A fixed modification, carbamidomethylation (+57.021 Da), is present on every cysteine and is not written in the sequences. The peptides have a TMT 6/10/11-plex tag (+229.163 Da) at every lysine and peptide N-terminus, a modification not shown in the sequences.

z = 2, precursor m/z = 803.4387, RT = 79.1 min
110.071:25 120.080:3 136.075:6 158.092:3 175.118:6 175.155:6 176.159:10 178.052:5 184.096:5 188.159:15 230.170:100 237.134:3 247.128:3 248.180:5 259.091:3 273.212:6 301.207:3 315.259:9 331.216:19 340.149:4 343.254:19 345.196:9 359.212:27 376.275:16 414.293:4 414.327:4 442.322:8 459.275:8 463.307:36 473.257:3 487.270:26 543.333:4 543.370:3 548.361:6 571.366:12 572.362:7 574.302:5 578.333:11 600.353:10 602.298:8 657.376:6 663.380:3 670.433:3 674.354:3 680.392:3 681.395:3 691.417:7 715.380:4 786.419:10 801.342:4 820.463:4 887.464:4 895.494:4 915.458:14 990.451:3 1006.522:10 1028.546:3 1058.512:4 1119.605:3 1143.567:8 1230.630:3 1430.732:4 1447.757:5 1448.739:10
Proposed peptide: EQLGEEIDSK
Confidence in the match: 99%
Modified residues: only the fixed ones | Elemental formula: C63[13C]8H118N14[15N]2O25 | Precursor mass error: -2.2 ppm | Share of listed intensity explained: 56% | Source protein: Nucleolar RNA helicase 2 (DDX21, Q9NR30) | Organism: Homo sapiens | Observed mass: 1604.863 Da | Residues whose order the peaks leave open: none
Peak labels: [(230.170, "intact tag"), (331.216, "a1"), (359.212, "b1"), (376.275, "y1"), (459.275, "a2"), (463.307, "y2"), (487.270, "b2"), (572.362, "a3"), (578.333, "y3"), (600.353, "b3"), (657.376, "b4"), (691.417, "y4"), (786.419, "b5"), (820.463, "y5"), (887.464, "a6"), (915.458, "b6"), (1006.522, "y7"), (1028.546, "b7"), (1119.605, "y8"), (1143.567, "b8"), (1230.630, "y9-17")]

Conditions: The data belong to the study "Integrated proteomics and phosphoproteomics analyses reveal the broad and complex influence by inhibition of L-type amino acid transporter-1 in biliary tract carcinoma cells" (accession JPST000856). Derived from Homo sapiens. The sample: strain: KKU-213; material: biliary tract cancer cells; extract: whole proteome. Protein cleavage by trypsin. Source instrument: Q Exactive.